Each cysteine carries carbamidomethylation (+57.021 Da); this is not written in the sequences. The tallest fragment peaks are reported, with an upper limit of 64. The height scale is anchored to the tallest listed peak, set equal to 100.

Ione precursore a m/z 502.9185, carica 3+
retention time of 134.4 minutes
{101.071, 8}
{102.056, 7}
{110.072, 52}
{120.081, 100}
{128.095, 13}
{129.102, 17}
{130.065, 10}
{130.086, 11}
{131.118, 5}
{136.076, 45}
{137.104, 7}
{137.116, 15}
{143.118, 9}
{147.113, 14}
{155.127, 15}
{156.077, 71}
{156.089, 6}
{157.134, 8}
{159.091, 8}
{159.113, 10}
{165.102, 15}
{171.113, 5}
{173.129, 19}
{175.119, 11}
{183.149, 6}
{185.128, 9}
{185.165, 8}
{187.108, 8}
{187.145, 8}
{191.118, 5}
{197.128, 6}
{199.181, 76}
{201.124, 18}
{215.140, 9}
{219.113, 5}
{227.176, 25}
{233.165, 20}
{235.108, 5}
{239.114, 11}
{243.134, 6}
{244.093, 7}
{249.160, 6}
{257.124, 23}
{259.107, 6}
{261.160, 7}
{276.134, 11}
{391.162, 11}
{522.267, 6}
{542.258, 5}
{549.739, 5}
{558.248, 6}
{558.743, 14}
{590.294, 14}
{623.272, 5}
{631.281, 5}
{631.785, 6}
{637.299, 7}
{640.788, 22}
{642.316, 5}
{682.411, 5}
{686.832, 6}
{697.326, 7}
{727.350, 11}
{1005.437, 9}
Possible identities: {"ILFQDYHSFVTH": 0.99}
PTMs: none | Calculated mass: 1505.7303 Da | Precursor mass error: +2.2 ppm | Intensity explained: 65% | Cleavages seen: 7 of 11 | Protein: RAS guanyl-releasing protein 2 (RASGRP2, Q7LDG7) | Residues: 173-184 | Species: Homo sapiens | Measured neutral mass: 1505.734 Da
Fragment ions: 120.081 F immonium, 199.181 a2, 156.077 y1, 110.072 H immonium, 136.076 Y immonium, 227.176 b2, 257.124 y2, 640.788 y10 2+, 233.165 internal LF-CO, 173.129 internal VT-CO, 201.124 internal VT, 590.294 y5, 558.743 y9-NH3 2+, 276.134 internal FQ, 239.114 y2-H2O, 727.350 y6, 391.162 internal FQD, 1005.437 y8, 101.071 Q immonium, 697.326 y11 2+, 244.093 internal QD, 261.160 internal LF, 631.785 y10-H2O 2+, 558.248 y9-H2O 2+, 235.108 internal SF

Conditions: Source organism: Homo sapiens. The sample: material: formalin-fixed paraffin-embedded tumor tissue; clinical group: diffuse large B-cell lymphoma; mixed: patient tumor and super-SILAC cell line standard; extract: tryptic peptides, strong anion exchange fractionation. Precursors were fragmented using HCD.